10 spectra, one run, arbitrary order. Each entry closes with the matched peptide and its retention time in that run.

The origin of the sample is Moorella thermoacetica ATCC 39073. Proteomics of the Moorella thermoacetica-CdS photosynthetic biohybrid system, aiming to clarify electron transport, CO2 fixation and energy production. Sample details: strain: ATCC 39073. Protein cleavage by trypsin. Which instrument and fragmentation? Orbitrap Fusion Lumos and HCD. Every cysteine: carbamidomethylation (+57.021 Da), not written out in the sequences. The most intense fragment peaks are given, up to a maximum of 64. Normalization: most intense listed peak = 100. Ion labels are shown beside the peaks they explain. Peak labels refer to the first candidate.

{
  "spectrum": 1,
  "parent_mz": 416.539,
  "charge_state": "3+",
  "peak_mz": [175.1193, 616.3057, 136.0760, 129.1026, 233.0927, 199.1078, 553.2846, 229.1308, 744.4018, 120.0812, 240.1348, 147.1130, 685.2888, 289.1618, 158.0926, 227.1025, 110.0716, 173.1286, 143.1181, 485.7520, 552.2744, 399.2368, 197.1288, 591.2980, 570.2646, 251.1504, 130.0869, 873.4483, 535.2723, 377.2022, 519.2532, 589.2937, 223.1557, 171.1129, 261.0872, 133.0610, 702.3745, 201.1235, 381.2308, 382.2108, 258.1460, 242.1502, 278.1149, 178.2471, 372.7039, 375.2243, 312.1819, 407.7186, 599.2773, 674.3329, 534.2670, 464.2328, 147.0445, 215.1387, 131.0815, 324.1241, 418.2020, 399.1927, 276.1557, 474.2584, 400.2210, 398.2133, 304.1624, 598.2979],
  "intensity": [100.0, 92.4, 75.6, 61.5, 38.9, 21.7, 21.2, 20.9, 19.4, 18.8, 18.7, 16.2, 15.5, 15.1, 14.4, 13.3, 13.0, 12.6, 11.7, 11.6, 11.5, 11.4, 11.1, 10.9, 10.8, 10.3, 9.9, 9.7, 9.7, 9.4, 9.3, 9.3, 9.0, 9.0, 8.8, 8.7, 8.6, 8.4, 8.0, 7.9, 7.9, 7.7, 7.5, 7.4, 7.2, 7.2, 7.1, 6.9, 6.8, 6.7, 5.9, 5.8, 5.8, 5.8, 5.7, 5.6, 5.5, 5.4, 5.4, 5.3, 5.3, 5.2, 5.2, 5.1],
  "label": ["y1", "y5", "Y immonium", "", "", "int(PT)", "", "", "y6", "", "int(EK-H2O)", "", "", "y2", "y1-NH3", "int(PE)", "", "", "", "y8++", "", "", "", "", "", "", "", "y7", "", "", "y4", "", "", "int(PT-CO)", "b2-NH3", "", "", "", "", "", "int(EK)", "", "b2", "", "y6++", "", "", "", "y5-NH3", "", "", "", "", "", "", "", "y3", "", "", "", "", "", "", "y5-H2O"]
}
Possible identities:
1. YNPEKPTENR [near certain]
RT (min): 12.5

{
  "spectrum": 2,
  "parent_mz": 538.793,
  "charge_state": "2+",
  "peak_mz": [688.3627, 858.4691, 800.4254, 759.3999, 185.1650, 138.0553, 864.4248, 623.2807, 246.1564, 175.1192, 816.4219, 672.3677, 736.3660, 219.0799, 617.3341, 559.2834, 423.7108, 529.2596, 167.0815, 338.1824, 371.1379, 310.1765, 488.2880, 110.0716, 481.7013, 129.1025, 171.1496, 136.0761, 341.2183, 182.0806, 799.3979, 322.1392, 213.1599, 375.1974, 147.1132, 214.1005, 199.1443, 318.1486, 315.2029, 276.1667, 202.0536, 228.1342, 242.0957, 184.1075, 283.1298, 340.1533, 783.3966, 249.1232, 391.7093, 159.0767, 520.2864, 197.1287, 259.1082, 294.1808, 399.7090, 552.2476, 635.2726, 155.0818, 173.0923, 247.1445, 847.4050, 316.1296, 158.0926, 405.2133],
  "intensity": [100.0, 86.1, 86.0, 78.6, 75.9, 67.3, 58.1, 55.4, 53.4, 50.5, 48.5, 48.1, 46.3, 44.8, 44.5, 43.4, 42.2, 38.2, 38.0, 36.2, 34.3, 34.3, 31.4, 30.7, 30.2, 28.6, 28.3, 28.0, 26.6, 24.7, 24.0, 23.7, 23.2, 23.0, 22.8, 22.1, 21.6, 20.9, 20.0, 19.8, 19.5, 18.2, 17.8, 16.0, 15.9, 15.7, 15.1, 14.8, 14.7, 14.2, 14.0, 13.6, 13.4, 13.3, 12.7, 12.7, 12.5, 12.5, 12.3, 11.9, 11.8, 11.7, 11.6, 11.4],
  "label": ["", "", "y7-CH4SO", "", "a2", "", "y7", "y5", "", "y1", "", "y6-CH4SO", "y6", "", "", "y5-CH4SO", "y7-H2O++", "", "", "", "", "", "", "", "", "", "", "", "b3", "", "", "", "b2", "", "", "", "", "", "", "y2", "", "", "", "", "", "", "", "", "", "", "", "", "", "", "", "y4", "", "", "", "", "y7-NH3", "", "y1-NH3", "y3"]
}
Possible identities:
1. IVQIAM[Oxidation]ETR [near certain]
RT (min): 23.5

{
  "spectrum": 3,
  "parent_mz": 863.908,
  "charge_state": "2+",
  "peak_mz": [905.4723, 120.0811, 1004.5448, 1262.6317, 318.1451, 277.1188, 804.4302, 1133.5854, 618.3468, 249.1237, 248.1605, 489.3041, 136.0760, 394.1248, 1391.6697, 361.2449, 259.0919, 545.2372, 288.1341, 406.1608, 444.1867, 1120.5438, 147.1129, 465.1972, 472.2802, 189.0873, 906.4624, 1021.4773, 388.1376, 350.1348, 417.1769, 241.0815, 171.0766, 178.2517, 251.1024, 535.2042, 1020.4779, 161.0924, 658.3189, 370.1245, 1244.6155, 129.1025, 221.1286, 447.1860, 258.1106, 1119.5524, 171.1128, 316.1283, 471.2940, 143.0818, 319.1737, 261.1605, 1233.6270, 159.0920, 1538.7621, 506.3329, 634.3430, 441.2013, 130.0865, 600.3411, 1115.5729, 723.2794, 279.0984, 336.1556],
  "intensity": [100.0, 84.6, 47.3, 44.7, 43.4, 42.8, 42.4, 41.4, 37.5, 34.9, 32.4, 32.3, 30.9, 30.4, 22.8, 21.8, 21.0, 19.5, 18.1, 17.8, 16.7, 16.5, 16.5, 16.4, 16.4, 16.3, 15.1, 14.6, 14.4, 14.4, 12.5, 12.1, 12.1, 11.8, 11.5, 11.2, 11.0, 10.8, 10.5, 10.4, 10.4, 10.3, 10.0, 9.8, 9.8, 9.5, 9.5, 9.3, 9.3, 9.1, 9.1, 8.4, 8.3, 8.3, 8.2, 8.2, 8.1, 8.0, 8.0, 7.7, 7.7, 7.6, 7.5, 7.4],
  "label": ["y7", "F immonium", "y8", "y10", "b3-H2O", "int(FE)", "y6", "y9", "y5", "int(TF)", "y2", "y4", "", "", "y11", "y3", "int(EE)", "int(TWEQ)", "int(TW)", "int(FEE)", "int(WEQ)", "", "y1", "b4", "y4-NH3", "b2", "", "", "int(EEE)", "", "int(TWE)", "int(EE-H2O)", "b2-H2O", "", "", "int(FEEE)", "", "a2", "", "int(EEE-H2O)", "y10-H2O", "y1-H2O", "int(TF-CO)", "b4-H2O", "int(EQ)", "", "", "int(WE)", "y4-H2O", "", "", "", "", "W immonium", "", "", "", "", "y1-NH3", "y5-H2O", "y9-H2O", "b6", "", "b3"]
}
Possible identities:
1. STFEEEVTWEQITK [very likely]
RT (min): 84.0

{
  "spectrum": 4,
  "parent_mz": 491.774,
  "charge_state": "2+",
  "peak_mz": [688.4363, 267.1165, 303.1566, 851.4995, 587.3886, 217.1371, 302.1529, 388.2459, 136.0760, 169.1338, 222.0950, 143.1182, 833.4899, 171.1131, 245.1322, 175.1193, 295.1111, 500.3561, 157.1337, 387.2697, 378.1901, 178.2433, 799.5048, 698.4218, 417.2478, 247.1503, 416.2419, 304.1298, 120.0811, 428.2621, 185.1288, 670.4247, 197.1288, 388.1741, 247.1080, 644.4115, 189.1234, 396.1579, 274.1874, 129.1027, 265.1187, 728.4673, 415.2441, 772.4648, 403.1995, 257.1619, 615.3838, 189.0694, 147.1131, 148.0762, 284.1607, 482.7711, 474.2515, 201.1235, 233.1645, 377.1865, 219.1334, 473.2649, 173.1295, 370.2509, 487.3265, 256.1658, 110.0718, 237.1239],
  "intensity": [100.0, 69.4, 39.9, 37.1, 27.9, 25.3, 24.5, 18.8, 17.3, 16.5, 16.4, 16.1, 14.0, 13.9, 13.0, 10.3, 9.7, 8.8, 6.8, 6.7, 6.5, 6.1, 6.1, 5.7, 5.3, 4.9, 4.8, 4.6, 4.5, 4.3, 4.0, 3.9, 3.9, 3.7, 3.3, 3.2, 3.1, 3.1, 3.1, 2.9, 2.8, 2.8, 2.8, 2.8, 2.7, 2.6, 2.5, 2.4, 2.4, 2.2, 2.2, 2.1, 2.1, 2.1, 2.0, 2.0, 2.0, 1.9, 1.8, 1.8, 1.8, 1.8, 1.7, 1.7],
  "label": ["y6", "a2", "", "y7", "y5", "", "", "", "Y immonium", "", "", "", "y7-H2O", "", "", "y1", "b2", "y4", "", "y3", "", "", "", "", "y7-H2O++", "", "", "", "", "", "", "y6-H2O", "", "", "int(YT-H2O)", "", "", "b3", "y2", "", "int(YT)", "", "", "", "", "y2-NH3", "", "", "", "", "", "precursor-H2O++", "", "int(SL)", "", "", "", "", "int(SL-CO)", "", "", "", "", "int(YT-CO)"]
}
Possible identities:
1. MYTSLLVR [near certain]
RT (min): 56.3

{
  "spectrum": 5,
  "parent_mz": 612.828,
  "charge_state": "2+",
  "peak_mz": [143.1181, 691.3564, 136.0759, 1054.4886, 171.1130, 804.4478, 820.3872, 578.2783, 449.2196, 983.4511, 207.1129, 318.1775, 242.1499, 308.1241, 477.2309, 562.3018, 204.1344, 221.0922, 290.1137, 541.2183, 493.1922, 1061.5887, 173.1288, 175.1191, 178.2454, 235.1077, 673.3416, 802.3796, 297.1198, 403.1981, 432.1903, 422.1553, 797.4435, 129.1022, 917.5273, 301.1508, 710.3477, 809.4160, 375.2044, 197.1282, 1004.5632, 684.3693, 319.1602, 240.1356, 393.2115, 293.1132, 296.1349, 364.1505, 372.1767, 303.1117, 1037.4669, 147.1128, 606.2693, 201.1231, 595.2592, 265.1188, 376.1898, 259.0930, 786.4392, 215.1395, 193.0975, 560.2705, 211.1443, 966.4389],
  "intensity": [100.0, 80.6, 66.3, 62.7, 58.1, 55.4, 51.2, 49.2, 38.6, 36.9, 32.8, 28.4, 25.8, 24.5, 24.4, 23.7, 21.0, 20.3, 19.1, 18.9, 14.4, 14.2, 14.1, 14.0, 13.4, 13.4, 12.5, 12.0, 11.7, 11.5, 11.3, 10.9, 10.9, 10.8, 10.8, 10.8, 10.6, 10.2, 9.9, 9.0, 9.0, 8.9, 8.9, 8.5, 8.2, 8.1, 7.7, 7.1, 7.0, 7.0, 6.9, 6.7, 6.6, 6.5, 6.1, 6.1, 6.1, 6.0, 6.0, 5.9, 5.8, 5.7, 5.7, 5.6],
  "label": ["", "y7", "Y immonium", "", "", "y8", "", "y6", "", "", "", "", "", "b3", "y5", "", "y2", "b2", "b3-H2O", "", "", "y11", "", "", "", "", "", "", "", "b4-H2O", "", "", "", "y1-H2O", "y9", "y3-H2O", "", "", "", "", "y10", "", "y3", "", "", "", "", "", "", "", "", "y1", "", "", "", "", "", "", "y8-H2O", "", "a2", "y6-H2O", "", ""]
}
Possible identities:
1. YGSILLTGTDGK [near certain]
Looks chimeric with: AVAYEEIMNGK, charge 2, m/z 612.80; its peaks: b2 171.1130, b3 242.1499, y3 318.1775, y4 449.2196, y5 562.3018, y7 820.3872, y8 983.4511, y9 1054.4886
RT (min): 53.0

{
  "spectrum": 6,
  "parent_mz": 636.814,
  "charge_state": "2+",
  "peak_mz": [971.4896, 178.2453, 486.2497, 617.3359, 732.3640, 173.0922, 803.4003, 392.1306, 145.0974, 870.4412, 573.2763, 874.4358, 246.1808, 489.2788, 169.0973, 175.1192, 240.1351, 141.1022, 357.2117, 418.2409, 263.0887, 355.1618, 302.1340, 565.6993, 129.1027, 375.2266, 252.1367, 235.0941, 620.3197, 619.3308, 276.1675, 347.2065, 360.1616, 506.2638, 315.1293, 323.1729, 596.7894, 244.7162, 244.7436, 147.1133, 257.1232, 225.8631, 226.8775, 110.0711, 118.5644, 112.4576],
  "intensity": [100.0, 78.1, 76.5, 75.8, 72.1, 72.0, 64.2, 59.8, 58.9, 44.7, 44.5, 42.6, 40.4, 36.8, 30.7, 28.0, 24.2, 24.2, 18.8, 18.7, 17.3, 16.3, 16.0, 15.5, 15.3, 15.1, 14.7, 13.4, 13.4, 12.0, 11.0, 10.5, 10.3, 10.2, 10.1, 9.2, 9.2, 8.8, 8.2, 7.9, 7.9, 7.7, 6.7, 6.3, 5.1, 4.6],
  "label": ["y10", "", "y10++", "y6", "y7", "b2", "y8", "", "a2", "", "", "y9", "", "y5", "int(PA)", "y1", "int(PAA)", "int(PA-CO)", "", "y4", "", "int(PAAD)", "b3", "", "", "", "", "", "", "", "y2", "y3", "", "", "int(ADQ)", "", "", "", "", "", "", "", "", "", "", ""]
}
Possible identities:
1. TAEPAADQAAATR [near certain]
RT (min): 14.4

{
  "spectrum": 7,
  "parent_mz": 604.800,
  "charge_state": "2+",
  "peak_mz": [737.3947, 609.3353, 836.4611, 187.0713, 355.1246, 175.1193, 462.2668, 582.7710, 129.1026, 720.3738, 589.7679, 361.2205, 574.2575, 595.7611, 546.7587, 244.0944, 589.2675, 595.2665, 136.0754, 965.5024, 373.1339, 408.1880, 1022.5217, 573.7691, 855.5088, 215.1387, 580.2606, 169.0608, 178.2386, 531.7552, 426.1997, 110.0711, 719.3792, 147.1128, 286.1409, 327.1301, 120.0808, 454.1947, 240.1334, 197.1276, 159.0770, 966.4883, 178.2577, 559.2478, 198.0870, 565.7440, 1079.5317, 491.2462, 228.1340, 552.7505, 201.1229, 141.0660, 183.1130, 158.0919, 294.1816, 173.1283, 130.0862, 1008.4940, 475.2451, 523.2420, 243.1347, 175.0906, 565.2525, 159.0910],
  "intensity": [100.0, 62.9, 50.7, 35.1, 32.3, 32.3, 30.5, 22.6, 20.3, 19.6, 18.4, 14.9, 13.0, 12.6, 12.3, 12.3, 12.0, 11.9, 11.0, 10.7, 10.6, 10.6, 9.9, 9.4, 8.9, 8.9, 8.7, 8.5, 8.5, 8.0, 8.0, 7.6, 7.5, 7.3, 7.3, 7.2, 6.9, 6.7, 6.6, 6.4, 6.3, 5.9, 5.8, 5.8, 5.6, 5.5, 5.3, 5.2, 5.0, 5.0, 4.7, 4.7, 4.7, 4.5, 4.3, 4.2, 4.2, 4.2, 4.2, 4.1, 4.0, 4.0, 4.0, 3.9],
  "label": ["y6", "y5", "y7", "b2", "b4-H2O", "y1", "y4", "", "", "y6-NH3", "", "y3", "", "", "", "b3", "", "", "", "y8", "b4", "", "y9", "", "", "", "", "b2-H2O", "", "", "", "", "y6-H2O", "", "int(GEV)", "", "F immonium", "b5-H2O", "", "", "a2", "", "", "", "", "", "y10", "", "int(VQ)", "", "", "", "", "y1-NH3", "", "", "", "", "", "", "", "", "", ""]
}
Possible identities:
1. EGGEVQFTSVR [near certain]
RT (min): 38.3

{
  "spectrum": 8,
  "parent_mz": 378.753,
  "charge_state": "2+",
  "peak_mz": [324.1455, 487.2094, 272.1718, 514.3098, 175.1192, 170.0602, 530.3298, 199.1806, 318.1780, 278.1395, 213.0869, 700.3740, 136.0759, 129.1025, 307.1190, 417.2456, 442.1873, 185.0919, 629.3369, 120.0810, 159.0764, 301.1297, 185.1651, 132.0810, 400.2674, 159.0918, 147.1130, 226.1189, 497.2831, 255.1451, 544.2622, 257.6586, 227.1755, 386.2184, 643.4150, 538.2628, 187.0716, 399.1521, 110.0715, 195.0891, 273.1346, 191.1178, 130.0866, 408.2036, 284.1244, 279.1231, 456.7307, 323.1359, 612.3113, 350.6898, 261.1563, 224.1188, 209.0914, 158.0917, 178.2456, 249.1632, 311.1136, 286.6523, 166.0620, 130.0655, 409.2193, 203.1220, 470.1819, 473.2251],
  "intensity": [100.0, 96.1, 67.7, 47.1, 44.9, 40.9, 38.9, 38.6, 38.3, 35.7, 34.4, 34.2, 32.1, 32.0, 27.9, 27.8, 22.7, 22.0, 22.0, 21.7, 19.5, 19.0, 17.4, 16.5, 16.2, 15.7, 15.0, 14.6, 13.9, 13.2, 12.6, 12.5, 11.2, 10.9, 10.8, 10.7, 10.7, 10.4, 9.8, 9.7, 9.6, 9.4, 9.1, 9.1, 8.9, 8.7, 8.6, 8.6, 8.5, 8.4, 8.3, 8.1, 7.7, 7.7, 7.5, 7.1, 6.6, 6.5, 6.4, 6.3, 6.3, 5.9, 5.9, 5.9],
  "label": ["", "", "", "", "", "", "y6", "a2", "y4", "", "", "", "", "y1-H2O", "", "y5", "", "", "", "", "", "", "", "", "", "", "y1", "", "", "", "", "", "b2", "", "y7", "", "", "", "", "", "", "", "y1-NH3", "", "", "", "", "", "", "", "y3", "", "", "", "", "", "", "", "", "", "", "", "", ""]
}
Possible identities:
1. IIIVGGGK [near certain]
Looks chimeric with: WHYIPDADNKPR, charge 4, m/z 378.69; its peaks: y1 175.1192, y2 272.1718, b2 324.1455, y3 400.2674, b3 487.2094, y4 514.3098, y5 629.3369, y6 700.3740
RT (min): 27.5

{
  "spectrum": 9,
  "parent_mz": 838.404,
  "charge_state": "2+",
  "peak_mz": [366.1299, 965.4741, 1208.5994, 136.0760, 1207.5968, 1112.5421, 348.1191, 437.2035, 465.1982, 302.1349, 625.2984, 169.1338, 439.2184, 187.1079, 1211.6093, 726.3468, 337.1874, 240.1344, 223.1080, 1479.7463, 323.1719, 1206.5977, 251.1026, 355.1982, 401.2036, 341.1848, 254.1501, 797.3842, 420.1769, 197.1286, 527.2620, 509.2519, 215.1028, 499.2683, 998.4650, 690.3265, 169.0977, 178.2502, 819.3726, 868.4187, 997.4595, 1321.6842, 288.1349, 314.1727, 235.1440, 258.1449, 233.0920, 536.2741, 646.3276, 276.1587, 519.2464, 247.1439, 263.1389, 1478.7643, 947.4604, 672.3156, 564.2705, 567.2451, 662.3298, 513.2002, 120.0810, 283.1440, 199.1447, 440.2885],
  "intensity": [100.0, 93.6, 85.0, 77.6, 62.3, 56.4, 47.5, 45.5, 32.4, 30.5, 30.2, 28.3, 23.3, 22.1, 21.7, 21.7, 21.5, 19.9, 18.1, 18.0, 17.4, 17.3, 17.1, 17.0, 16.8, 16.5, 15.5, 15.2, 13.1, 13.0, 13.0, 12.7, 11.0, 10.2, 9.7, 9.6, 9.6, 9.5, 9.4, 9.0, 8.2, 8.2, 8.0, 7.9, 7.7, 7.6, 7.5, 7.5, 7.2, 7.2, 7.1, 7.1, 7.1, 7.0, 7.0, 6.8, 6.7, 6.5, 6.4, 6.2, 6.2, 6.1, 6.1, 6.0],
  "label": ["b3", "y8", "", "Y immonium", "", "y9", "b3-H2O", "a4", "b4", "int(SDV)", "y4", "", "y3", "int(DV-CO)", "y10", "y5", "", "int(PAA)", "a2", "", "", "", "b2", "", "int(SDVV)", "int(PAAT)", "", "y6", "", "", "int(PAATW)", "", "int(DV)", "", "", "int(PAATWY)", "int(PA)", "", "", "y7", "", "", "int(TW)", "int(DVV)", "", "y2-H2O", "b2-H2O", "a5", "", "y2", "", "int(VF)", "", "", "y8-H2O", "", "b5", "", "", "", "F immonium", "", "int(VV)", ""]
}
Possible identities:
1. YSDVVFPAATWYEK [near certain]
RT (min): 91.6

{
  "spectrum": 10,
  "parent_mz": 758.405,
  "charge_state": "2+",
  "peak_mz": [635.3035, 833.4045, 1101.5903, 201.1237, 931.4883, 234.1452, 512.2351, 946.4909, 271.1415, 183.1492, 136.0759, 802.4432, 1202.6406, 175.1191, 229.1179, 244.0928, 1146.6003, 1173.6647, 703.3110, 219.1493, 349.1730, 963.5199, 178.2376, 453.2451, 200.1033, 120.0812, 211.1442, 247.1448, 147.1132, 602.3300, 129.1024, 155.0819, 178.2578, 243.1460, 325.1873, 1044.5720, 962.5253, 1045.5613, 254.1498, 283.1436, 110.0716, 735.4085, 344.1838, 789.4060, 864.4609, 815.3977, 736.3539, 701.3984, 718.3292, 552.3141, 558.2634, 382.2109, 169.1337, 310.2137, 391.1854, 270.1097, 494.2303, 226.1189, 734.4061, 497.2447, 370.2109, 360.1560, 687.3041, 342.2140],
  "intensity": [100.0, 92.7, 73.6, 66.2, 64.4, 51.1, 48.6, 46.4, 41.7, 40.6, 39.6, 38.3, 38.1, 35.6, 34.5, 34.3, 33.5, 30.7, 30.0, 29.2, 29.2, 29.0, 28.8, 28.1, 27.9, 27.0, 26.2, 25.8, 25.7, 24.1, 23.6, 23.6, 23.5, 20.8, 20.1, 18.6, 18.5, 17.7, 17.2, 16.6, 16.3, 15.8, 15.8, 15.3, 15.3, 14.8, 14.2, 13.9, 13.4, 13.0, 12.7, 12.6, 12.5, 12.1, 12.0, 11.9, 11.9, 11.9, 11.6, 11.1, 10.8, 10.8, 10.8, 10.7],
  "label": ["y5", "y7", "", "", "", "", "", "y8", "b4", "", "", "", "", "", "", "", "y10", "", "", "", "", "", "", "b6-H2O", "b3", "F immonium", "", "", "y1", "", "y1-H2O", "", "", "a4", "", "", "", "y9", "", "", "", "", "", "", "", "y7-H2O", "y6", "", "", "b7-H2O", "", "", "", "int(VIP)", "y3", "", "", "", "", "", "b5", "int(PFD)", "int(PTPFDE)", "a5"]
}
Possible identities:
1. GAAAVTVIPTPFDEK [near certain]
Looks chimeric with: AGDATGLETVLNEAR, charge 2, m/z 758.88; its peaks: y1 175.1191, b3 244.0928, y5 602.3300, y6 701.3984, y7 802.4432, y8 931.4883, y9 1044.5720, y10 1101.5903, y11 1202.6406
RT (min): 76.3